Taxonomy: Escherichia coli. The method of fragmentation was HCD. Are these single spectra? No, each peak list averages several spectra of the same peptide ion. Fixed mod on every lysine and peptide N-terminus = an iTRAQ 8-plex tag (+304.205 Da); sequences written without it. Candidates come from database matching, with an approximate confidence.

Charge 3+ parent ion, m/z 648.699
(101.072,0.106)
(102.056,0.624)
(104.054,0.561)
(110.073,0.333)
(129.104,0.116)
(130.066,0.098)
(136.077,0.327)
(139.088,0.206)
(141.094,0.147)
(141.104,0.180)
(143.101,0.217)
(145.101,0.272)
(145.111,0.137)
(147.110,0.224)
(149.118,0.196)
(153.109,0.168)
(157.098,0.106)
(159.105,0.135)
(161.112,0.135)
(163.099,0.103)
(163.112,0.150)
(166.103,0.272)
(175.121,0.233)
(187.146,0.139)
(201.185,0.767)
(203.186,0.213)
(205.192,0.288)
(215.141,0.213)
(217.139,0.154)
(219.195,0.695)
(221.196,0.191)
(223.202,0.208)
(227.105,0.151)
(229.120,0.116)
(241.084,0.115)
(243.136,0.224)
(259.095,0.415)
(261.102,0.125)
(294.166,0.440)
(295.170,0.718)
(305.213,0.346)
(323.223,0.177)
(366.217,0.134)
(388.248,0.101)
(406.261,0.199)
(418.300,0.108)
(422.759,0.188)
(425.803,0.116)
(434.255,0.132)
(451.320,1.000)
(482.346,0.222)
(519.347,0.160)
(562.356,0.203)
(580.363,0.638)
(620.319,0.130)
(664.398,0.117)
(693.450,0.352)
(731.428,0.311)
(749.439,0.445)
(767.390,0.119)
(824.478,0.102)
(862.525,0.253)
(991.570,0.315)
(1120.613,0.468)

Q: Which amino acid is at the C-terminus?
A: It is lysine (K).

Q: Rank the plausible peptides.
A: TLETLEEMLEK
Reliability: very high, 99%

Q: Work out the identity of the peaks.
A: 451.320: y1, 580.363: y2, 102.056: immonium E, 104.054: immonium M, 1120.613: b7, 749.439: b4, 693.450: y3, 305.213: intact tag, 991.570: b6, 731.428: b4-H2O, 862.525: b5, 562.356: y2-H2O, 406.261: b1, 519.347: b2, 824.478: y4